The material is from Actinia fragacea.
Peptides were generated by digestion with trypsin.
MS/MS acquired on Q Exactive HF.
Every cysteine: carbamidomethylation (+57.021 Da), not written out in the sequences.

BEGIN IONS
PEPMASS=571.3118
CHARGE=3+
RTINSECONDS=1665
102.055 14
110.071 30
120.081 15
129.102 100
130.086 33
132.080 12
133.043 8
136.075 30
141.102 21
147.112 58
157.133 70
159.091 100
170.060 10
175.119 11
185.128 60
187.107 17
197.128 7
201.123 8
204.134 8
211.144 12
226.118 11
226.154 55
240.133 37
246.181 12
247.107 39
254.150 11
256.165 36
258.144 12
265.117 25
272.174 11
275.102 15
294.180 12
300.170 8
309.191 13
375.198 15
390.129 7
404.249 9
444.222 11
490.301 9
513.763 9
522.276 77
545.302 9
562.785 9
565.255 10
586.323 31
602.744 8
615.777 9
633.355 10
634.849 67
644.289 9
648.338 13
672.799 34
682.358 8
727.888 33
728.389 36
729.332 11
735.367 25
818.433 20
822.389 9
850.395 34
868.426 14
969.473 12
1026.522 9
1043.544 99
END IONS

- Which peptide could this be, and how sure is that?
  GSIWPKPQGQTQTGVK (prob. 99%)

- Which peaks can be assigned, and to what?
  159.091 immonium W | 129.102 y1-H2O | 1043.544 y10 | 522.276 y10++ | 634.849 y12++ | 147.112 y1 | 226.154 int. PK | 240.133 b3-H2O | 728.389 y13++ 13C | 130.086 y1-NH3 | 727.888 y13++ | 586.323 y11++ | 818.433 y8 | 375.198 b7-NH3++ | 246.181 y2 | 258.144 b3 | 226.118 int. PQ | 444.222 b4 | 272.174 int. IW-CO | 633.355 y6 | 1026.522 y10-NH3 | 404.249 y4 | 513.763 y10-NH3++ | 300.170 int. IW | 201.123 int. SI
Probable second peptide in the scan: ALALGGTCTGEHGIGNGK, 3+, precursor 571.62. Ions: 185.128 b2 | 204.134 y2 | 256.165 b3 | 545.302 y6 | 682.358 y7 | 868.426 y9 | 969.473 y10